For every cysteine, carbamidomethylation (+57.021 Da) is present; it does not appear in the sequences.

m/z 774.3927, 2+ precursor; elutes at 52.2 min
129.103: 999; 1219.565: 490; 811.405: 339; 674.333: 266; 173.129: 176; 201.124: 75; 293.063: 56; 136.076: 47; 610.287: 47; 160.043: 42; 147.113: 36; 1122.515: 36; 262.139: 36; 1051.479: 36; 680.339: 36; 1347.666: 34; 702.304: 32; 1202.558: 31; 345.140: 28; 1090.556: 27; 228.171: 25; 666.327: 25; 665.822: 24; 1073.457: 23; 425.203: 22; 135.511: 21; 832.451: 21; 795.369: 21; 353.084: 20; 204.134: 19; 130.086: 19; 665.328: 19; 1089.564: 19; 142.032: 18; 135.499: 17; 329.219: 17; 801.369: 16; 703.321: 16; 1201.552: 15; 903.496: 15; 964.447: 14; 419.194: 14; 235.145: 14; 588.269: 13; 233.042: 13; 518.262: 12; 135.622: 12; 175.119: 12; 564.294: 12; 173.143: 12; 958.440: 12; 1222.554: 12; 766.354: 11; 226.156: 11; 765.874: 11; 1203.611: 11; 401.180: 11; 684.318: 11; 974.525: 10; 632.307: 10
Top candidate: TVKPASYVNYYDK
How sure: almost certain
Alternative assignments: none close
Chemical formula: C72H106N16O22; Calculated mass: 1546.7668 Da; Mass error: +2.6 ppm; Intensity explained: 75%; Bonds covered: 11 of 12; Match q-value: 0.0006; Protein match: Eukaryotic translation initiation factor 3 subunit A (WBGene00278182, A0A8R1UWG4); Position in protein: 271-283; Observed mass: 1546.771 Da; Residues whose order the peaks leave open: T1-V2
Ions assigned: 147.113 y1, 262.139 y2, 425.203 y3, 588.269 y4, 702.304 y5, 801.369 y6, 964.447 y7, 1051.479 y8, 1122.515 y9, 1219.565 y10, 610.287 y10²⁺, 1347.666 y11, 674.333 y11²⁺, 201.124 b2, 329.219 b3, 129.103 y1-H2O, 130.086 y1-NH3, 1201.552 y10-H2O, 1202.558 y10-NH3, 665.328 y11-H2O²⁺, 665.822 y11-NH3²⁺, 173.129 a2, 765.874 prec-NH3²⁺, 226.156 int. KP, 228.171 int. VK, 419.194 int. PASY, 518.262 int. PASYV, 632.307 int. PASYVN, 136.076 imm. Y, 666.327 y11-NH3²⁺ isotope

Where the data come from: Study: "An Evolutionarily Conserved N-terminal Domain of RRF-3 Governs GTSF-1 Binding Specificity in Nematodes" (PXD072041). Organisms in this study: Caenorhabditis briggsae and Pristionchus pacificus. For digestion, trypsin was used. How were the spectra acquired? On Q Exactive Plus, using HCD.